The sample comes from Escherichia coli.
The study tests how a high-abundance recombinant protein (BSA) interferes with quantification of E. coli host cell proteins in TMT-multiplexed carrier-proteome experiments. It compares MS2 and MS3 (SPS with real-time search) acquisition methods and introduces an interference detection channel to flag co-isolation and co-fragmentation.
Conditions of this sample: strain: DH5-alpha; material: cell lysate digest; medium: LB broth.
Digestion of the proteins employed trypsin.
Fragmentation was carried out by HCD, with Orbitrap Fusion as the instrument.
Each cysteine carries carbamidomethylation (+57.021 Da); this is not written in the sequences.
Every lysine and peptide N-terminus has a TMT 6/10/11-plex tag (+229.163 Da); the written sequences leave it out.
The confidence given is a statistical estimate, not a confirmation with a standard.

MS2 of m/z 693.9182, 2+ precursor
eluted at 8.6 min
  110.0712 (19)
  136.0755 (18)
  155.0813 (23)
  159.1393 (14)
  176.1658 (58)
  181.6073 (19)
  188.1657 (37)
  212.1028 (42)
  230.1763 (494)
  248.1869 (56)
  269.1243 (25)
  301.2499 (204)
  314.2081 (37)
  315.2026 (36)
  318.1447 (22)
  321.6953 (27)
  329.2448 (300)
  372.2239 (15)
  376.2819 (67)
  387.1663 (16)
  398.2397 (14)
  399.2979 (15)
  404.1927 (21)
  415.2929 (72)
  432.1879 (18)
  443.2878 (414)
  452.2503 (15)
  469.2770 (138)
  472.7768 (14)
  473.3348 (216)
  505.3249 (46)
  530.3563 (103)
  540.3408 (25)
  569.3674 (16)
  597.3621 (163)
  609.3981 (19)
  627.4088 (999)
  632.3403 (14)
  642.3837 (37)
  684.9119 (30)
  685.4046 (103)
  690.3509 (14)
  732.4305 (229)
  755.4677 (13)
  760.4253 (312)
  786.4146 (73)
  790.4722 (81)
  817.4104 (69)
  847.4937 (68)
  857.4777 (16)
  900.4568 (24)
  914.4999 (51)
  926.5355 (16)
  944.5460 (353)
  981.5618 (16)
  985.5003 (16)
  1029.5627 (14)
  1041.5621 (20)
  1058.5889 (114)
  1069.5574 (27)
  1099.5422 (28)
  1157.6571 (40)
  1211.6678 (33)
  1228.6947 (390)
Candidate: VNPGYPGPK
Match probability: 0.99
Close rivals: none in contention
Mods: only the fixed ones; Molecular formula: C59[13C]8H105N13[15N]2O16; Calculated mass: 1385.8073 Da; Precursor error: +10.5 ppm; Bond coverage: 8 of 8; From protein: Anaerobic glycerol-3-phosphate dehydrogenase subunit C (glpC, P0A997); Species: Escherichia coli; Precursor neutral mass: 1385.822 Da
What each peak is: 136.08 imm(Y), 155.08 int(PG), 212.10 int(NP), 301.25 a1+, 314.21 y4++, 329.24 b1+, 376.28 y1+, 415.29 a2+, 443.29 b2+, 472.78 y7++, 473.33 y2+, 530.36 y3+, 540.34 b3+, 569.37 a4+, 597.36 b4+, 609.40 y4-H2O+, 627.41 y4+, 684.91 parent-H2O++, 685.40 parent-NH3++, 732.43 a5+, 760.43 b5+, 790.47 y5+, 847.49 y6+, 857.48 b6+, 914.50 b7+, 944.55 y7+, 1041.56 y8-NH3+, 1058.59 y8+